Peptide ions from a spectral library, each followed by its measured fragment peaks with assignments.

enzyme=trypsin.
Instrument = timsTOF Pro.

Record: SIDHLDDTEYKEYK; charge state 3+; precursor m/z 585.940
310.178	3	y2
421.208	3	y3-H2O
439.220	2	y3
453.208	1	b4
481.206	1	int(DHLD)
538.298	1	a5
566.303	6	b5
596.230	3	?
679.269	1	?
681.318	4	b6
696.289	1	?
712.368	1	y5-H2O
724.324	6	?
730.378	12	y5
796.348	9	b7
841.409	3	y6-H2O
859.418	4	y6
869.409	1	?
879.383	3	b8-H2O
897.393	3	b8
897.397	2	?
960.464	7	y7
989.384	1	?
1026.441	4	b9
1075.493	3	y8
1171.568	3	?
1189.510	4	b10
1246.516	1	?
1303.607	5	y10
1409.580	1	?
1418.636	1	a12
1423.659	1	y11-NH3
1429.633	2	b12-NH3
1440.664	10	y11
1446.637	11	b12
1537.676	2	?
1537.683	4	y12-H2O
1555.693	34	y12
1609.705	2	b13
1627.713	2	?
1651.770	1	y13-NH3
1668.769	3	y13
1737.795	7	?
1755.806	100	precursor
1755.893	4	?
Probability correct: 0.99

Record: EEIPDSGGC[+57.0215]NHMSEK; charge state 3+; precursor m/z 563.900
241.079	17	b2-H2O
259.090	28	b2
310.053	12	?
325.137	14	?
345.567	11	?
354.537	13	?
363.189	34	y3
368.113	11	?
393.097	11	?
437.701	13	?
455.013	11	?
482.695	11	?
483.143	13	?
483.189	13	?
485.179	11	int(HMSE)
494.229	20	y4
498.184	15	?
499.209	11	?
504.712	14	?
527.717	13	?
542.103	11	?
553.438	10	?
562.187	12	?
568.191	15	?
571.212	14	?
573.232	11	?
597.199	11	?
611.727	20	?
612.242	15	?
613.211	34	?
628.750	24	?
631.285	14	y5
651.752	12	?
664.255	14	b12 2+
666.236	18	?
682.238	10	?
690.276	16	?
693.276	15	?
700.246	20	?
701.238	22	?
710.238	14	?
711.209	12	?
713.262	12	?
716.251	11	?
718.264	39	?
718.289	32	?
719.293	37	?
728.239	27	?
745.331	12	y6
798.300	13	?
800.254	11	?
816.284	12	?
825.292	12	?
831.353	22	?
918.293	12	?
939.320	15	?
949.352	33	?
985.365	10	?
1019.400	17	y9
1025.392	11	?
1106.426	50	y10
1203.444	11	y11-H2O
1221.473	85	y11
1318.510	100	y12
Probability correct: 0.99

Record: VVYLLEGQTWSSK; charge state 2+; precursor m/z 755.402
249.158	7	int(YL-CO)
263.138	3	int(VY)
277.152	10	int(YL)
288.132	2	int(TW)
317.183	6	?
321.174	9	y3
326.242	2	?
356.216	2	int(LLE)
362.206	33	b3
376.221	8	int(VYL)
390.235	6	int(YLL)
398.165	2	?
398.179	2	?
416.185	3	?
425.310	2	?
447.293	12	a4
455.195	1	?
461.311	2	?
475.289	27	b4
489.306	9	int(VYLL)
507.254	15	y4
518.257	4	y9 2+
519.279	3	int(YLLE)
529.262	2	?
542.226	3	?
556.252	2	?
560.382	5	a5
574.260	2	?
574.797	3	y10 2+
588.371	6	b5
590.293	2	y5-H2O
590.380	2	?
608.302	22	y5
615.296	2	?
618.351	2	?
619.352	2	?
624.327	3	?
671.277	2	?
673.328	2	?
687.349	2	?
698.311	2	?
715.337	3	?
717.413	6	b6
718.352	3	y6-H2O
719.330	3	y6-NH3
736.360	15	y6
774.373	5	?
784.363	2	?
793.381	88	y7
886.406	2	?
902.500	4	b8
904.415	10	y8-H2O
922.422	100	y8
945.477	2	?
999.475	2	?
1017.491	7	y9-H2O
1035.507	95	y9
1130.582	3	y10-H2O
1130.593	2	?
1148.594	31	y10
1311.650	47	y11
1410.727	2	y12
1491.781	4	?
1509.694	2	?
Probability correct: 0.99

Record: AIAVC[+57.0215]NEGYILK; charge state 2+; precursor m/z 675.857
256.164	8	b3
260.102	3	?
260.196	3	y2
310.209	2	?
312.181	2	?
373.276	8	y3
388.094	3	?
404.125	4	?
416.196	2	?
417.188	2	?
417.209	2	?
437.192	2	?
451.739	2	?
461.142	8	int(C[+57.0215]NEG)
464.175	2	int(NEGY)
498.744	3	y8 2+
499.241	4	?
517.201	3	?
529.206	3	?
536.344	6	y4
560.216	4	?
560.229	2	?
562.161	2	?
574.229	7	?
574.784	3	y10-H2O 2+
593.365	20	y5
596.210	11	?
596.239	4	?
607.179	4	?
624.205	12	?
626.205	4	?
628.200	2	?
640.330	2	y11 2+
645.331	5	?
668.363	2	?
678.209	2	?
695.286	2	?
706.249	2	?
706.420	2	?
707.252	2	?
709.293	7	?
720.263	4	?
722.344	2	?
722.406	19	y6
723.267	4	?
737.286	6	?
741.327	2	b7-NH3
766.312	2	?
777.279	2	?
794.310	2	?
818.430	3	y7-H2O
836.374	2	?
836.443	40	y7
836.489	2	?
850.380	2	?
851.372	3	?
905.469	2	?
907.392	2	?
949.438	4	?
979.454	14	y8-NH3
996.477	100	y8
1095.543	48	y9
1097.572	3	?
1166.582	41	y10
Probability correct: 0.99

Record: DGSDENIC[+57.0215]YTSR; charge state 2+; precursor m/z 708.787
252.058	10	?
270.071	9	?
298.025	7	?
339.092	14	?
377.637	8	?
407.134	9	?
412.112	8	?
446.186	7	?
458.148	14	?
476.159	7	?
477.170	7	?
479.561	12	?
486.145	7	b5-H2O
489.791	8	?
502.182	8	?
506.509	7	?
526.256	19	y4
536.254	8	?
542.205	7	?
552.721	8	?
556.667	12	?
558.288	7	?
598.251	10	?
600.187	16	b6-H2O
601.169	17	b6-NH3
601.786	11	?
614.723	19	?
616.194	7	?
618.195	11	b6
620.200	7	?
622.733	8	?
622.768	13	y10 2+
623.229	17	?
626.218	9	?
628.814	11	?
631.321	7	?
638.729	11	?
661.306	15	?
665.763	8	?
669.253	12	y5-NH3
681.344	10	?
686.288	100	y5
691.325	7	?
704.218	7	?
713.256	7	b7-H2O
715.254	8	?
719.254	13	?
731.273	11	b7
754.285	7	?
787.340	8	?
799.373	63	y6
801.375	16	?
811.252	7	?
819.422	7	?
863.376	7	?
881.354	10	?
896.406	8	y7-NH3
909.302	9	?
913.407	26	y7
914.262	7	?
966.454	8	?
1042.457	15	y8
1140.468	11	y9-NH3
1157.490	8	y9
Probability correct: 0.99